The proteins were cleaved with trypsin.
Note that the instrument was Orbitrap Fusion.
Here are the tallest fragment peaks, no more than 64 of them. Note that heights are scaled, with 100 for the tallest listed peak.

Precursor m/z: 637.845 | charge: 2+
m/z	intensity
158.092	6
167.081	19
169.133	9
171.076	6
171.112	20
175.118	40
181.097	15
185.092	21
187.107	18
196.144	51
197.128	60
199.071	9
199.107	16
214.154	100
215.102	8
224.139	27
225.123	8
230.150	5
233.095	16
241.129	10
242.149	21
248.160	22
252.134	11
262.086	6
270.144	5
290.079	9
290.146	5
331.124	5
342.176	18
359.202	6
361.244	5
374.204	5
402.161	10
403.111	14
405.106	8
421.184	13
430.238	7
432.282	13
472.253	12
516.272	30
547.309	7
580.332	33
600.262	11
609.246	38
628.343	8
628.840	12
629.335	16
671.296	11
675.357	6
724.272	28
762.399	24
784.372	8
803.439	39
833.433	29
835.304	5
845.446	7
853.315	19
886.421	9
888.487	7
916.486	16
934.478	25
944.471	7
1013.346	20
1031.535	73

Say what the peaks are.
{"y1 +R": 175.118, "y3 +PS": 359.202, "y4 +A": 430.238, "y7 +PYL": 803.439, "y10 2+ +VTR": 580.332, "b2 +DV": 215.102, "b4 +TR": 472.253, "b7 +PYL": 845.446, "b8 +A": 916.486, "y1-NH3": 158.092, "y3-NH3": 342.176, "a2": 187.107, "a8": 888.487, "prec-H2O 2+": 628.840, "prec-NH3 2+": 629.335, "internal PYL": 374.204}

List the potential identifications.
DVTRPYLAPSR - 99%
Likely interfering peptide: QLPTASQDAITK (2+), giving b2 242.149, y2 248.160, y3 361.244, y4 432.282, y5 547.309, y7 762.399, y8 833.433, y9 934.478, y10 1031.535